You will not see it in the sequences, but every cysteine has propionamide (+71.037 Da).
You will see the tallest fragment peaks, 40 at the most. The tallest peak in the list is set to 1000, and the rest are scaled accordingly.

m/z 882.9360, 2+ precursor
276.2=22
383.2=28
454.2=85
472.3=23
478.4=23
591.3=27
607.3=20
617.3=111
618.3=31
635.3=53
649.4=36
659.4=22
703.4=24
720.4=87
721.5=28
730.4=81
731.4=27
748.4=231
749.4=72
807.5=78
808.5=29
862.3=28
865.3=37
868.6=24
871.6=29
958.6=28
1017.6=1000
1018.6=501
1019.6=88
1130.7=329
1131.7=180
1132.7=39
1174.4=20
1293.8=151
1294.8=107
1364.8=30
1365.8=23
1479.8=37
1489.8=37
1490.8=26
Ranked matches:
1. EGVDAYLPISELSDTR, 99%
Mass error: -0.2 ppm
Bonds covered: 10 of 15
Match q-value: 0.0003
Protein: 30S ribosomal protein S1 (rpsA, Q18AI4)
Interpreted peaks:
m/z 276.2: y(2)
m/z 383.2: b(4)-H2O
m/z 454.2: b(5)-H2O
m/z 472.3: b(5)
m/z 478.4: y(4)
m/z 591.3: y(5)
m/z 607.3: a(6)
m/z 617.3: b(6)-H2O
m/z 635.3: b(6)
m/z 703.4: y(6)-NH3
m/z 720.4: y(6)
m/z 721.5: y(6) 13C
m/z 730.4: b(7)-H2O
m/z 731.4: b(7)-H2O 13C
m/z 748.4: b(7)
m/z 749.4: b(7) 13C
m/z 807.5: y(7)
m/z 808.5: y(7) 13C
m/z 958.6: b(9)
m/z 1017.6: y(9)
m/z 1018.6: y(9) 13C
m/z 1130.7: y(10)
m/z 1131.7: y(10) 13C
m/z 1293.8: y(11)
m/z 1294.8: y(11) 13C
m/z 1364.8: y(12)
m/z 1365.8: y(12) 13C
m/z 1479.8: y(13)
m/z 1489.8: b(14)
m/z 1490.8: b(14) 13C

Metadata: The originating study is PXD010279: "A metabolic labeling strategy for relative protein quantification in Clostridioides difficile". The sample analysed here came from Clostridioides difficile 630. Experimental condition: strain: 630Δerm; material: cells; extract: cytosolic protein fraction; medium: brain heart infusion (BHI) complex medium; time: late exponential phase; internal standard: 15N-labelled cells grown on 15N-CDCM. Enzyme: trypsin. Instrument = LTQ Orbitrap Velos; fragmentation = CID. MS2 resolution: low (0.5 m/z tolerance).